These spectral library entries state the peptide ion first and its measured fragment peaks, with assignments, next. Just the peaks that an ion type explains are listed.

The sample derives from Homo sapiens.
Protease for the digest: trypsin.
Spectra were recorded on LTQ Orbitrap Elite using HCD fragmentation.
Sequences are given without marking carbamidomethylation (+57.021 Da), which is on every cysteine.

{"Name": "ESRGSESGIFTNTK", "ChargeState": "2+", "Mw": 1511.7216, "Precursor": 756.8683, "mass": [120.0806,129.1022,130.0867,147.1123,188.1026,216.0978,230.1494,248.1606,249.1239,344.1907,345.1765,362.2029,373.1800,445.2424,446.2219,452.2126,463.2502,517.2360,567.2636,592.3044,593.2908,610.3174,640.3103,646.2787,692.3456,733.3140,747.8618,748.3585,790.3304,867.4597,875.4175,885.4025,903.4161,1022.4935,1050.4825,1123.5365,1133.5167,1140.5463,1151.5348,1237.5814,1248.5511,1265.5734,1348.6110,1366.6149], "rel": [49,36,24,37,7,14,19,64,7,6,24,43,13,6,18,12,50,6,11,6,8,36,6,19,41,9,72,77,47,12,48,10,100,39,68,22,18,9,38,18,9,49,7,14], "ann": ["immonium F","y1-H2O","y1-NH3","y1","int. TN-CO","int. TN","y2-H2O","y2","int. FT","y3-H2O","y3-NH3","y3","b3","y4-H2O","y4-NH3","b9²⁺","y4","b5","b11-H2O²⁺","y5-H2O","y5-NH3","y5","y12-NH3²⁺","b6","y13²⁺","b7","p-H2O²⁺","p-NH3²⁺","b8","y8","a9","b9-H2O","b9","a10","b10","y11-NH3","b11-H2O","y11","b11","a12","b12-NH3","b12","b13-H2O","b13"]}
Est. probability: 0.99

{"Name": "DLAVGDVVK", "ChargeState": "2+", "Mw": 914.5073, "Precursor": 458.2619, "mass": [129.1014,130.0857,143.1173,147.1124,171.1125,201.1235,229.1184,246.1815,272.1245,300.1553,343.1600,345.2485,371.1901,517.2961,616.3659,687.4035], "rel": [4,2,4,4,2,100,28,10,12,10,7,4,6,21,18,38], "ann": ["y1-H2O","y1-NH3","int. AV-CO","y1","int. AV","a2","b2","y2","int. VGD","b3","int. AVGD","y3","int. VGDV","y5","y6","y7"]}
Est. probability: 0.99

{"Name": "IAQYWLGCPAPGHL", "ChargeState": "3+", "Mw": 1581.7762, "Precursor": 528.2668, "mass": [133.0430,136.0754,141.1025,157.1327,159.0912,169.0965,269.1593,292.1391,296.1655,300.1690,313.1871,350.1489,363.1673,405.2242,423.2343,460.2300,476.2451,494.2695,591.3209,662.3277], "rel": [43,19,15,10,21,9,25,17,22,7,16,10,8,8,100,10,10,19,44,8], "ann": ["immonium C(cam)","immonium Y","int. PA-CO","a2","immonium W","int. PA","y2","int. PGH","y6²⁺","int. WL","b3","int. YW","int. AQY","y4-H2O","y4","int. PAPGH","b4","y5","y6","b5"]}
Est. probability: 0.99